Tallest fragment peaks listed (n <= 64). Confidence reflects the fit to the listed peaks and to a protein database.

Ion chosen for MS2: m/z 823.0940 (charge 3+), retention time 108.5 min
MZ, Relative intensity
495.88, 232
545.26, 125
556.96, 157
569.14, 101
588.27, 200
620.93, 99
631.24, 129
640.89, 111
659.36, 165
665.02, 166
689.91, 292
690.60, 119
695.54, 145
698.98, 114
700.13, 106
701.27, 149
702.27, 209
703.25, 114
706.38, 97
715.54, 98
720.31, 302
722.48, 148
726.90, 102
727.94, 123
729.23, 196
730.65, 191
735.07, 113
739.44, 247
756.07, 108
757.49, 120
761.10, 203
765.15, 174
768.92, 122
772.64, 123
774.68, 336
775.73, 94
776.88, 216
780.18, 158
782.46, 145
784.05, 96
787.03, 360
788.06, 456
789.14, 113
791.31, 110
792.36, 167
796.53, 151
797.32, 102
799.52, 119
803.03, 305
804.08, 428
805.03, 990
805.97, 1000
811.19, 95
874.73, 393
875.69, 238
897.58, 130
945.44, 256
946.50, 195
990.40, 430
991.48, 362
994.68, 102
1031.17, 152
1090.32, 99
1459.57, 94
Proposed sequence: NYEVTIPLYDAVVPEVSAFVNK
Reliability: probable, 90%
Other contenders: n/a
Modifications: none
Chemical formula: C115H175N25O35
Share of listed intensity explained: 24%
Bonds covered: 6 of 21
Assigned peaks: y9 2+ (495.88), b12 2+ (689.91), b6-H2O (702.27), b6-H2O isotope (703.25), b6 (720.31), b13 2+ (739.44), b14 2+ (788.06), y16 2+ (874.73), b17 2+ (945.44), y9 (990.40), y19 2+ (1031.17)

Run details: Sample from Pieris rapae rapae. Enzymatic digestion was performed using trypsin. Instrument: Orbitrap Fusion Lumos (fragmentation by CID). Expect fragment mass errors of up to 0.5 m/z.